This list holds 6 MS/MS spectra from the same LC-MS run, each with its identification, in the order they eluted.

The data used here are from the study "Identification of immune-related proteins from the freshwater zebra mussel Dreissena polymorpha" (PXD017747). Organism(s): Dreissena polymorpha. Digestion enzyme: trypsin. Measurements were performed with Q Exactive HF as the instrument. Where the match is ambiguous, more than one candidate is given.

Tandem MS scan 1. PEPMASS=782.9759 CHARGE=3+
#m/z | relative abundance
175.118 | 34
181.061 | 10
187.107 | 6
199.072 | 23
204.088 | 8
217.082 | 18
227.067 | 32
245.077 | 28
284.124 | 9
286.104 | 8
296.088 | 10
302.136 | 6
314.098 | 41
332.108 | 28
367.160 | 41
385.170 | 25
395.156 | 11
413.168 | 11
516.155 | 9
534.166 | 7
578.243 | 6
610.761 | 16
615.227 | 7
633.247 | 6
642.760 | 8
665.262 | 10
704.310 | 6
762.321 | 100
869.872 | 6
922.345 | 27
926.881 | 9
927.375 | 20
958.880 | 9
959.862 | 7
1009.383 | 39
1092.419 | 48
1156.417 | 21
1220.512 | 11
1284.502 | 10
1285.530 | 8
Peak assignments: y(1) at 175.118, internal SV at 187.107, a(2) at 217.082, b(2)-H2O at 227.067, b(2) at 245.077, internal DSV-H2O at 284.124, internal DSV at 302.136, b(3)-H2O at 314.098, b(3) at 332.108, b(4)-H2O at 413.168, y(4) at 578.243, y(10)-CH4SO²⁺ at 610.761, b(6)-H2O at 615.227, y(10)²⁺ at 642.760, y(5) at 665.262, y(6) at 762.321, y(7) at 922.345, y(16)-CH4SO²⁺ at 926.881, y(16)²⁺ at 958.880, y(8) at 1009.383, y(9)-CH4SO at 1092.419, y(9) at 1156.417, y(10)-CH4SO at 1220.512, y(10) at 1284.502
ID: EDSVDSEDSVKM(ox)SC(cam)PSC(cam)QDR (0.99)
Theoretical neutral mass: 2345.9046 Da
Precursor mass error: +0.5 ppm
Matched intensity: 72%
Bonds covered: 11 of 19

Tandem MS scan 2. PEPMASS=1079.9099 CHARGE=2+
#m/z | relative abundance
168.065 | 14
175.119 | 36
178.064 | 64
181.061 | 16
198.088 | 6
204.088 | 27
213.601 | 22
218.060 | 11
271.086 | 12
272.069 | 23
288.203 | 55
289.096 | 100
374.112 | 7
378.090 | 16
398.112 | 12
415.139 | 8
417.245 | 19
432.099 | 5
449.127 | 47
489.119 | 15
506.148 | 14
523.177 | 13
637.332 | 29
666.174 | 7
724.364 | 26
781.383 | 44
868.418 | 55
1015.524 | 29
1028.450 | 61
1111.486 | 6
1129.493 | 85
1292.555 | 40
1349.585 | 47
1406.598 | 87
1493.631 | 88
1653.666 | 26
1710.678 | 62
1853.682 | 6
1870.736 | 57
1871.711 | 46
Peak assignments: y(1) at 175.119, internal C(cam)G at 218.060, b(2)-H2O at 271.086, b(2)-NH3 at 272.069, y(2) at 288.203, b(2) at 289.096, internal C(cam)GC(cam) at 378.090, y(3) at 417.245, b(3)-NH3 at 432.099, b(3) at 449.127, b(4)-NH3 at 489.119, b(4) at 506.148, y(5) at 637.332, b(5) at 666.174, y(6) at 724.364, y(7) at 781.383, y(8) at 868.418, y(9) at 1028.450, y(10)-H2O at 1111.486, y(10) at 1129.493, y(11) at 1292.555, y(12) at 1349.585, y(13) at 1406.598, y(14) at 1493.631, y(15) at 1653.666, y(16) at 1710.678, y(17)-NH3 at 1853.682, y(17) at 1870.736
ID: C(cam)QC(cam)GC(cam)SGGYTC(cam)SGSGYEIR (0.99)
Theoretical neutral mass: 2157.7972 Da
Precursor mass error: +3.7 ppm
Matched intensity: 80%
Bonds covered: 16 of 18

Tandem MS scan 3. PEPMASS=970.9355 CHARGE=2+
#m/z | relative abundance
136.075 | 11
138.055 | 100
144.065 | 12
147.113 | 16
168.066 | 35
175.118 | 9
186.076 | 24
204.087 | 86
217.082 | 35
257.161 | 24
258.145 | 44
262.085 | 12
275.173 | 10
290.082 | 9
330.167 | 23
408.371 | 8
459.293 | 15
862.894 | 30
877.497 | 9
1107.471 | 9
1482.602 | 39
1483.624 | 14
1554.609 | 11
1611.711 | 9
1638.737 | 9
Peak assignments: y(1) at 147.113, b(2) at 217.082, y(2)-H2O at 257.161, y(2)-NH3 at 258.145, y(2) at 275.173, b(3) at 330.167, y(4) at 459.293, y(14)²⁺ at 862.894, y(7) at 877.497, b(12) at 1482.602, y(13) at 1611.711
ID: TDIETNC(cam)DDRFDALQK (0.90)
Theoretical neutral mass: 1939.8582 Da
Precursor mass error: -0.9 ppm
Matched intensity: 42%
Bonds covered: 6 of 15

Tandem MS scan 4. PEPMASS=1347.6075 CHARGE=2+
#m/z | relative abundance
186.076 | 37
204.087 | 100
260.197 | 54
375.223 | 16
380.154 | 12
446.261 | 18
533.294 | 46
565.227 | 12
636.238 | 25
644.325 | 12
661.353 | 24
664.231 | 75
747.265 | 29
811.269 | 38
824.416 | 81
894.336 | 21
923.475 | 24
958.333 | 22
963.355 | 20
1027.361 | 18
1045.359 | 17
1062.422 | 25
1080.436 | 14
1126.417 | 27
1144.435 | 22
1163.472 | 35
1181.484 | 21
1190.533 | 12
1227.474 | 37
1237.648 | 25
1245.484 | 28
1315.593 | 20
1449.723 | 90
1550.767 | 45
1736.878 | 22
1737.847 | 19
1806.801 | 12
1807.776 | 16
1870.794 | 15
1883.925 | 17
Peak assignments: y(2) at 260.197, y(3) at 375.223, y(4) at 446.261, y(5) at 533.294, a(7) at 636.238, y(6)-NH3 at 644.325, y(6) at 661.353, b(7) at 664.231, b(8)-CH4SO at 747.265, b(8) at 811.269, y(7) at 824.416, b(9)-CH4SO at 894.336, y(8) at 923.475, b(9) at 958.333, b(10)-H2O at 1027.361, b(10) at 1045.359, b(11)-CH4SO at 1080.436, b(11)-H2O at 1126.417, b(11) at 1144.435, b(12)-CH4SO at 1181.484, b(12)-H2O at 1227.474, y(11) at 1237.648, b(12) at 1245.484, y(13) at 1449.723, y(14) at 1550.767, y(16) at 1736.878, b(18)-CH4SO at 1806.801, b(18) at 1870.794, y(17) at 1883.925
ID: (pyro)-QDGGGEHM(ox)FSVTPDNSLVYQSADLK (0.99)
Theoretical neutral mass: 2693.1915 Da
Precursor mass error: +3.3 ppm
Matched intensity: 74%
Bonds covered: 14 of 24

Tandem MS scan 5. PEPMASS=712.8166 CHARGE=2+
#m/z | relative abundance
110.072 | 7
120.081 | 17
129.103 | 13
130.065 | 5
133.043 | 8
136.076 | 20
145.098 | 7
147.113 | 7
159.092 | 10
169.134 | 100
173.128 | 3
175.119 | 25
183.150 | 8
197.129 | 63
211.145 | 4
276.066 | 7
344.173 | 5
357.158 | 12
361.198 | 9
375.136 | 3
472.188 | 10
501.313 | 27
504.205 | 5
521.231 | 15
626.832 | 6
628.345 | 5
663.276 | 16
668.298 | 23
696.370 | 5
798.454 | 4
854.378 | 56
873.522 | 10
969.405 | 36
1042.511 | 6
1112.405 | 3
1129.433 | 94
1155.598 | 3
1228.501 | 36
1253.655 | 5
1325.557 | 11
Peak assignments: immonium F at 120.081, immonium C(cam) at 133.043, immonium W at 159.092, a(2) at 169.134, y(1) at 175.119, b(2) at 197.129, internal C(cam)D at 276.066, y(2)-NH3 at 344.173, internal PVC(cam) at 357.158, y(2) at 361.198, internal VC(cam)D at 375.136, internal PVC(cam)D at 472.188, y(3)-NH3 at 504.205, y(3) at 521.231, y(9)²⁺ at 663.276, y(4) at 668.298, y(5) at 854.378, y(6) at 969.405, y(7)-NH3 at 1112.405, y(7) at 1129.433, y(8) at 1228.501, y(9) at 1325.557
ID: VPVC(cam)DWFC(cam)WR (0.99)
Theoretical neutral mass: 1423.6165 Da
Precursor mass error: +1.5 ppm
Matched intensity: 80%
Bonds covered: 9 of 9

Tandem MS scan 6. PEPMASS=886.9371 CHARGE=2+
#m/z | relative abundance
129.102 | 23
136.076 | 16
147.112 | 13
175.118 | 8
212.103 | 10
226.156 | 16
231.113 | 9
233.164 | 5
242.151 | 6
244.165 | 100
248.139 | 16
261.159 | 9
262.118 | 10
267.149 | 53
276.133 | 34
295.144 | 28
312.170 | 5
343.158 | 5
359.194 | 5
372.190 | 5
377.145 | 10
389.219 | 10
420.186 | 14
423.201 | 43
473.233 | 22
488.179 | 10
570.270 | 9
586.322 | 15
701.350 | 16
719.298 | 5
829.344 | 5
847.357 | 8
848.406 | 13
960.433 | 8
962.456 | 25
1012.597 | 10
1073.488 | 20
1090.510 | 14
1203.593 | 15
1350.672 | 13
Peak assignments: y(1)-H2O at 129.102, y(1) at 147.112, y(2)-H2O at 226.156, internal FL-CO at 233.164, internal LQ at 242.151, y(2) at 244.165, internal FQ-CO at 248.139, internal FL at 261.159, internal NF at 262.118, a(2) at 267.149, internal FQ at 276.133, b(2) at 295.144, internal DIN at 343.158, y(3) at 359.194, internal NFD at 377.145, internal QFL at 389.219, b(3) at 423.201, y(4) at 473.233, b(4) at 570.270, y(5) at 586.322, y(6) at 701.350, y(7) at 848.406, y(8) at 962.456, y(9)-NH3 at 1073.488, y(9) at 1090.510, y(10) at 1203.593, y(11) at 1350.672
ID: FFQFLQNFDINDPK (0.99)
Theoretical neutral mass: 1771.8570 Da
Precursor mass error: +1.5 ppm
Matched intensity: 83%
Bonds covered: 12 of 13